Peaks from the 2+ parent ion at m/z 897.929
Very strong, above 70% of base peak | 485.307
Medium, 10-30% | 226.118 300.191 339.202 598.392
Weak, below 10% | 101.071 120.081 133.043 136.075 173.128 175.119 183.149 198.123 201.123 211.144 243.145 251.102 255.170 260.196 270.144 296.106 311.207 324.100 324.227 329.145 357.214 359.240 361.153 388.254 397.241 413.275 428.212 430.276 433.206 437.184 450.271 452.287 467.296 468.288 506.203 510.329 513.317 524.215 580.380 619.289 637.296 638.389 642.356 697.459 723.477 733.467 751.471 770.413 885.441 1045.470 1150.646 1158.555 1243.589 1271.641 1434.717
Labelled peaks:
y1 +R	175.119
y3 +AL	359.240
y4 +A	430.276
y6 +PD	642.356
y7 +Q	770.413
y8 +D	885.441
y9 +C[+57.0215]	1045.470
y10 +L	1158.555
y11 +L	1271.641
b2 +SL	201.123
b3 +C[+57.0215]	361.153
b4 +Y	524.215
b5 +L	637.296
b4-18	506.203
b5-18	619.289
a2	173.128
int. LC[+57.0215]Y	437.184
imm. Q	101.071
imm. C(cam)	133.043
imm. Y	136.075
Matches:
* SLC[+57.0215]YLLC[+57.0215]DQPDAALR (prob. 0.99)
Chemical formula: C76H123N21O25S2; Matched intensity: 23%; Cleavages seen: 11 of 14; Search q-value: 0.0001; Observed mass: 1793.843 Da

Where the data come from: Sample source (organism): Arabidopsis thaliana. Anthers at flower stages 12-15 were collected; proteins were immunoprecipitated via the FLAG or GFP tag and analysed by LC-MS/MS on an LTQ instrument. Conditions of this sample: material: anthers; time: flower stage 12-15; genotype: QQS overexpression (35S:QQS-Flag); extract: anti-FLAG immunoprecipitation. The sample was digested using trypsin. Spectra from LTQ, fragmentation method HCD.